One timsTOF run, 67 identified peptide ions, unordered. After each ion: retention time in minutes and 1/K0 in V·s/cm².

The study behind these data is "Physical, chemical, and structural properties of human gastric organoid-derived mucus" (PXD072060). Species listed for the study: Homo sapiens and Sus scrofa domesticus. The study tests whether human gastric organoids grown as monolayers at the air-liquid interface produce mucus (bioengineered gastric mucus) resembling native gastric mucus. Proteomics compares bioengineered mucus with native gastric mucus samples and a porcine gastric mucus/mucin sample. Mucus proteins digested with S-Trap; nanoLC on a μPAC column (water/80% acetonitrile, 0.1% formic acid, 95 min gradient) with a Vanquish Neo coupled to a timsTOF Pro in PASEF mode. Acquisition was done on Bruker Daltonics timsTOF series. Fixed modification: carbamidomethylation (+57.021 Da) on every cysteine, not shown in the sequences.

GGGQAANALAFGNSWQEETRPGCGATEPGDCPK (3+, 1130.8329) RT 45.1 min; 1/K0 = 1.015
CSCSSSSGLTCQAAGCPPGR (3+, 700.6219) RT 18.1 min; 1/K0 = 0.858
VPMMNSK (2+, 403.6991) RT 11.6 min; 1/K0 = 0.712
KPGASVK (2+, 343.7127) RT 1.8 min; 1/K0 = 0.687
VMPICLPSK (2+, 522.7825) RT 36.7 min; 1/K0 = 0.813
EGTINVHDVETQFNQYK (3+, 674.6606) RT 45.4 min; 1/K0 = 0.785
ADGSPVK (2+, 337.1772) RT 2.3 min; 1/K0 = 0.668
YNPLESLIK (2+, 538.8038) RT 50.8 min; 1/K0 = 0.837
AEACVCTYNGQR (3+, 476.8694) RT 14.0 min; 1/K0 = 0.740
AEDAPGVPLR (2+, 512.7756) RT 20.8 min; 1/K0 = 0.798
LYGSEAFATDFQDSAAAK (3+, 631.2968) RT 42.9 min; 1/K0 = 0.790
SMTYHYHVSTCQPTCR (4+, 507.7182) RT 35.5 min; 1/K0 = 0.749
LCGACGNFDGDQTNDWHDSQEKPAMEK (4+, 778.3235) RT 38.0 min; 1/K0 = 0.949
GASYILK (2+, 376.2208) RT 17.1 min; 1/K0 = 0.701
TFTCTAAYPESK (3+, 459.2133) RT 20.4 min; 1/K0 = 0.733
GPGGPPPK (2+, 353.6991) RT 2.5 min; 1/K0 = 0.684
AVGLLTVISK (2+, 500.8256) RT 47.1 min; 1/K0 = 0.795
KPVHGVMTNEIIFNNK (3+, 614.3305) RT 46.5 min; 1/K0 = 0.795
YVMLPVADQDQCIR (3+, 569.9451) RT 41.6 min; 1/K0 = 0.780
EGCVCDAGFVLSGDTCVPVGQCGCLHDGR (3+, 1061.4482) RT 47.4 min; 1/K0 = 0.997
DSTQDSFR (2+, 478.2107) RT 7.1 min; 1/K0 = 0.802
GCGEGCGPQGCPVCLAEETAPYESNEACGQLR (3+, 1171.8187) RT 42.4 min; 1/K0 = 1.023
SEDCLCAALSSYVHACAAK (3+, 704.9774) RT 52.1 min; 1/K0 = 0.927
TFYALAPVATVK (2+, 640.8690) RT 44.7 min; 1/K0 = 0.901
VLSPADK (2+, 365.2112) RT 6.8 min; 1/K0 = 0.708
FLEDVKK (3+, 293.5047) RT 15.0 min; 1/K0 = 0.652
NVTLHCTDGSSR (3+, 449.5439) RT 10.2 min; 1/K0 = 0.743
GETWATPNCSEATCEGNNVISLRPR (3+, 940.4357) RT 44.7 min; 1/K0 = 0.971
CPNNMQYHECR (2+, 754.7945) RT 10.7 min; 1/K0 = 0.967
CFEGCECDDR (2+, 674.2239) RT 11.0 min; 1/K0 = 0.908
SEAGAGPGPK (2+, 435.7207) RT 2.5 min; 1/K0 = 0.742
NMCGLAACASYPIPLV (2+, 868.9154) RT 57.6 min; 1/K0 = 1.027
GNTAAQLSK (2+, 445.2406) RT 5.2 min; 1/K0 = 0.761
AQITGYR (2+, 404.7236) RT 11.0 min; 1/K0 = 0.731
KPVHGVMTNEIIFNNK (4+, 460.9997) RT 46.5 min; 1/K0 = 0.757
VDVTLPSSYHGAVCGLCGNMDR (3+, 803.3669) RT 46.8 min; 1/K0 = 0.879
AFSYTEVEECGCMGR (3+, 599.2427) RT 35.9 min; 1/K0 = 0.803
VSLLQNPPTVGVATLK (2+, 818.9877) RT 48.8 min; 1/K0 = 0.998
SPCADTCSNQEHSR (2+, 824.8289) RT 4.0 min; 1/K0 = 1.041
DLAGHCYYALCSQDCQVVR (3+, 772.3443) RT 40.3 min; 1/K0 = 0.837
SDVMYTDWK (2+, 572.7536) RT 28.2 min; 1/K0 = 0.835
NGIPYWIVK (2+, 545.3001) RT 48.1 min; 1/K0 = 0.795
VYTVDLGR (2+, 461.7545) RT 23.8 min; 1/K0 = 0.822
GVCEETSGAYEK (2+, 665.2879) RT 12.8 min; 1/K0 = 0.885
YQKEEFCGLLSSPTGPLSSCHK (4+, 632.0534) RT 50.9 min; 1/K0 = 0.851
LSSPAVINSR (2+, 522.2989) RT 20.3 min; 1/K0 = 0.809
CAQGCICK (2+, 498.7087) RT 4.5 min; 1/K0 = 0.786
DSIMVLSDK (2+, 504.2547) RT 27.2 min; 1/K0 = 0.807
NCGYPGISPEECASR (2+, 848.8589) RT 23.6 min; 1/K0 = 0.975
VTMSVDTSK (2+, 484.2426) RT 13.8 min; 1/K0 = 0.773
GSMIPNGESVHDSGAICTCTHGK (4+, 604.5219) RT 37.3 min; 1/K0 = 0.836
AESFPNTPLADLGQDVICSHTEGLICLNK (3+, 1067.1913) RT 68.4 min; 1/K0 = 1.045
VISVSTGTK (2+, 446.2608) RT 8.7 min; 1/K0 = 0.755
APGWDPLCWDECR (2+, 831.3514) RT 53.2 min; 1/K0 = 0.986
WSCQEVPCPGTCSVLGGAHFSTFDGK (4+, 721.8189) RT 51.3 min; 1/K0 = 0.931
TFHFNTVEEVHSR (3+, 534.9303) RT 42.4 min; 1/K0 = 0.788
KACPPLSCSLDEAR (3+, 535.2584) RT 32.9 min; 1/K0 = 0.752
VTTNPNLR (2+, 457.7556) RT 11.0 min; 1/K0 = 0.770
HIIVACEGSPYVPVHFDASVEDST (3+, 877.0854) RT 51.5 min; 1/K0 = 0.910
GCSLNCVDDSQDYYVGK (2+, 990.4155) RT 29.6 min; 1/K0 = 1.089
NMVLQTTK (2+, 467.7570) RT 14.7 min; 1/K0 = 0.784
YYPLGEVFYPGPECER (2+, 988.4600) RT 52.1 min; 1/K0 = 1.084
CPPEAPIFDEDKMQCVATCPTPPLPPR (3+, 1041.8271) RT 52.2 min; 1/K0 = 0.973
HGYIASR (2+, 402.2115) RT 4.5 min; 1/K0 = 0.753
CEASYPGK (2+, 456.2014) RT 6.5 min; 1/K0 = 0.764
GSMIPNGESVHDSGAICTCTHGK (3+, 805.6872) RT 37.6 min; 1/K0 = 0.943
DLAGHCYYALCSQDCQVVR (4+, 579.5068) RT 40.3 min; 1/K0 = 0.806